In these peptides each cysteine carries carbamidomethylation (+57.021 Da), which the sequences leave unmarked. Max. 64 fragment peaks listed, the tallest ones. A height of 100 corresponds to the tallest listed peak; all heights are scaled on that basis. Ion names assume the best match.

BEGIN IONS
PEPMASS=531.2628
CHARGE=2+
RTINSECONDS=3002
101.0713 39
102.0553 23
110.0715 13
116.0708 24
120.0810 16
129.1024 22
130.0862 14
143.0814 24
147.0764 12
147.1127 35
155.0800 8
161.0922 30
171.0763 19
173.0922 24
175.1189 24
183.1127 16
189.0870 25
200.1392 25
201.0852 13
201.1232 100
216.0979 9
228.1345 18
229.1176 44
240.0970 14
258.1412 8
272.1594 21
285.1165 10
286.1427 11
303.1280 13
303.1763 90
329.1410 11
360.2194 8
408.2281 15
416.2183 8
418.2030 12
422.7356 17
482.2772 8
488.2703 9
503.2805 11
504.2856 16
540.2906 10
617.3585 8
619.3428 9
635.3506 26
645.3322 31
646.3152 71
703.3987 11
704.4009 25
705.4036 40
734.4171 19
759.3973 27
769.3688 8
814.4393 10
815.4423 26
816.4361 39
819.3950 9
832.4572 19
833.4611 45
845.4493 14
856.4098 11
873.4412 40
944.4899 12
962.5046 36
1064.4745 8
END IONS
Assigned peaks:
303.18 → y2
646.32 → y5
873.44 → y7
101.07 → Imm-Q
161.09 → a2
759.40 → y6
189.09 → b2
175.12 → y1
171.08 → b2-H2O
303.13 → b3
418.20 → y3
856.41 → y7-NH3
285.12 → b3-H2O
416.22 → b4
ID: STNLDLDQR
Chance of being right: 99%
Modifications: none
Molecular formula: C42H72N14O18
Theoretical neutral mass: 1060.5149 Da
Precursor mass error: -3.6 ppm
Share of listed intensity explained: 30%
Cleavages seen: 6 of 8
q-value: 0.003
Precursor neutral mass: 1060.511 Da
Residues the ladder does not order: S1-T2, D5-L6

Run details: Proteolysis: trypsin. Precursor fragmentation: HCD.